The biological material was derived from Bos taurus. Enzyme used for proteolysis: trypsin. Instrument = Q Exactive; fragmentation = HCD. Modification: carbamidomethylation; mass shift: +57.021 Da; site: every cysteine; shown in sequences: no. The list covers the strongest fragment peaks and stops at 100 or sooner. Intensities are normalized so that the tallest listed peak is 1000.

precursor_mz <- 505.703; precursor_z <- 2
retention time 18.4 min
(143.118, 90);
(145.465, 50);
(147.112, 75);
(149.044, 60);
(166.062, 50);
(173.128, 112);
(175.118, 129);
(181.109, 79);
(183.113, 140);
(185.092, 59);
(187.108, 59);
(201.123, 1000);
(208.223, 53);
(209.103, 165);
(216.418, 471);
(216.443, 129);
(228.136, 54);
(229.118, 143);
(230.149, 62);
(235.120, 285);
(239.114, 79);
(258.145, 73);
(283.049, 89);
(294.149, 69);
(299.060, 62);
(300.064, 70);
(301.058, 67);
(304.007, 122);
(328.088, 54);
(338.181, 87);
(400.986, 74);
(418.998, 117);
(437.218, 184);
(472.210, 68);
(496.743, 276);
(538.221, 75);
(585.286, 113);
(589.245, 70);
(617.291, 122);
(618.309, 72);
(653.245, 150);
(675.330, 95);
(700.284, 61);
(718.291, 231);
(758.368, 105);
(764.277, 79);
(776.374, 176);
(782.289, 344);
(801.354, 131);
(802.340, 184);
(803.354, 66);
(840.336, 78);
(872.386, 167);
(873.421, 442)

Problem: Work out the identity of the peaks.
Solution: 147.112: y1+, 294.149: y2+, 538.221: y4+, 653.245: y5+, 782.289: y6+, 229.118: b2+, 230.149: y2-CH4SO+, 589.245: y5-CH4SO+, 718.291: y6-CH4SO+, 764.277: y6-H2O+, 201.123: a2+

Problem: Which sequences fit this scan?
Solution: {"DLEDDEM[+15.9949]K": "very strong, 99%"}

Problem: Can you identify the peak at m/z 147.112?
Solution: At m/z 147.112 the ion is y1+, which denotes the last residue (K), charge 1+.

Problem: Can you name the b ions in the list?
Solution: b2.

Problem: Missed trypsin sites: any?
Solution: No.